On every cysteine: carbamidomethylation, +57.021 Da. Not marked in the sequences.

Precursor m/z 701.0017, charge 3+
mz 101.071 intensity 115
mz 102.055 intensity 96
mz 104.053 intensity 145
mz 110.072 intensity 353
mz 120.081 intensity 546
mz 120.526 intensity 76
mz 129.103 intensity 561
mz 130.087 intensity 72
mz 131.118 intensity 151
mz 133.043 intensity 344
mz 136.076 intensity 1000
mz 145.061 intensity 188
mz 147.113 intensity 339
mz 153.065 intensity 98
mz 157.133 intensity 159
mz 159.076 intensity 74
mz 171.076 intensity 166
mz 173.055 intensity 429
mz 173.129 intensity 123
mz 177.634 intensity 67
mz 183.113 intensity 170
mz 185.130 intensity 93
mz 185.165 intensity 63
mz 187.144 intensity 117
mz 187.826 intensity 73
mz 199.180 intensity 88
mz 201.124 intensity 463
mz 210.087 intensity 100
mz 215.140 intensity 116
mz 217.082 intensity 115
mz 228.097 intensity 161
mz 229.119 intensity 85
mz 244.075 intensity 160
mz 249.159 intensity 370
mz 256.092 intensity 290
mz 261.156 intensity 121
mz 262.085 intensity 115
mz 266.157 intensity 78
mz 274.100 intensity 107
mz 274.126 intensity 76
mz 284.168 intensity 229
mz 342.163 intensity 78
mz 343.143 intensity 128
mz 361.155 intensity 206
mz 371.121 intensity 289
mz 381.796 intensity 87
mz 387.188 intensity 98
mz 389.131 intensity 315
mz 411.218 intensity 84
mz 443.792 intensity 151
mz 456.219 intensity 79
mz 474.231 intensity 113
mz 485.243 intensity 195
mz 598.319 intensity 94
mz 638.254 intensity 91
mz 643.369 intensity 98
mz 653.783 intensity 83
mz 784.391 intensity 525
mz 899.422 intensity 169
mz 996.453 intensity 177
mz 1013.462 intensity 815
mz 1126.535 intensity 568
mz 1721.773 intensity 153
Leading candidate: DGTDIICTVINDGEISNHK (confidence 99%)
Modified residues: only the fixed ones | Chemical formula: C86H141N25O34S | Monoisotopic mass: 2099.9793 Da | Bond coverage: 11 of 18 | From protein: Pyruvate kinase (pyk, A0AAE6M8U2) | Location: 137-155 | Observed mass: 2099.983 Da | Residues whose order the peaks leave open: D1-G2, I5-V9, G13-E14, S16-N17
Ion assignments:
ion	m/z
immonium E	102.06
immonium H	110.07
y1-H2O	129.10
y1-NH3	130.09
immonium C(cam)	133.04
a2	145.06
y1	147.11
int GT	159.08
b2	173.06
int TV-CO	173.13
int TV-H2O	183.11
int TV	201.12
int TD	217.08
int DI	229.12
int CT-H2O	244.08
b3-H2O	256.09
int CT	262.09
b3	274.10
y2	284.17
int CTV-H2O	343.14
int CTV	361.16
b4-H2O	371.12
int GTDI	387.19
b4	389.13
y4	485.24
y5	598.32
y7	784.39
y8	899.42
y9-NH3	996.45
y9	1013.46
y10	1126.54

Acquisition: Sample details: material: cell pellet. Protease: trypsin. The spectra were recorded on Q Exactive.